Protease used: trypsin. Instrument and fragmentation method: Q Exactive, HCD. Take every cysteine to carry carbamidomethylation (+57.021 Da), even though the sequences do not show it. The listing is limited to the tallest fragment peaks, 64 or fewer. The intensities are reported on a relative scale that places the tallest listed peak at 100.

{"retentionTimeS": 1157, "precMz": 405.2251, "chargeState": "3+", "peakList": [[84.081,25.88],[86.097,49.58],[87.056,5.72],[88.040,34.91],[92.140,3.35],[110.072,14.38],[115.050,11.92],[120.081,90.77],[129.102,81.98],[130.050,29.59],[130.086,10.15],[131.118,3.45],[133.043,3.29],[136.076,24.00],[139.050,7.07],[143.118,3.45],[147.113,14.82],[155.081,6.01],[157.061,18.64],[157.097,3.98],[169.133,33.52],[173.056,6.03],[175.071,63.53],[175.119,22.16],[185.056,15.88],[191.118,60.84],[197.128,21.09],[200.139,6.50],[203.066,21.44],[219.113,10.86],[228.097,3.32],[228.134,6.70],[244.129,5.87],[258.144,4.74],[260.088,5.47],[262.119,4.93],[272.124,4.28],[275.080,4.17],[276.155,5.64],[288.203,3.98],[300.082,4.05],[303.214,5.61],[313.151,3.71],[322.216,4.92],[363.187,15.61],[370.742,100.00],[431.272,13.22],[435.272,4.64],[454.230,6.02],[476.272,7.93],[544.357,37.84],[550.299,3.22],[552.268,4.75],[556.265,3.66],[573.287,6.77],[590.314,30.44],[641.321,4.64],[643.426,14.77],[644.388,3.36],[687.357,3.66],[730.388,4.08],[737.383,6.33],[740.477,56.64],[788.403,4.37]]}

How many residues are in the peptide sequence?
11 residues.

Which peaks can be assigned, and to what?
84.081: immonium K-17, 86.097: immonium L/I, 88.040: a1, 129.102: int GV-28, 157.097: int GV, 169.133: int VP-28, 173.056: int DG, 175.071: a2, 175.119: y1, 185.056: b2-18, 197.128: int VP, 203.066: b2, 260.088: int SDG, 272.124: int DGV, 300.082: b3-18, 303.214: y2, 322.216: y5(2+), 370.742: y6(2+), 431.272: y3, 544.357: y4, 643.426: y5, 740.477: y6

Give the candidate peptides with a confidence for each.
DSDGVPVLQKR
Confidence: firm
Probably mixed in: IKPGIDAHTHDFIR (4+), giving 288.203: y2, 435.272: y3, 550.299: y4, 687.357: y5, 788.403: y6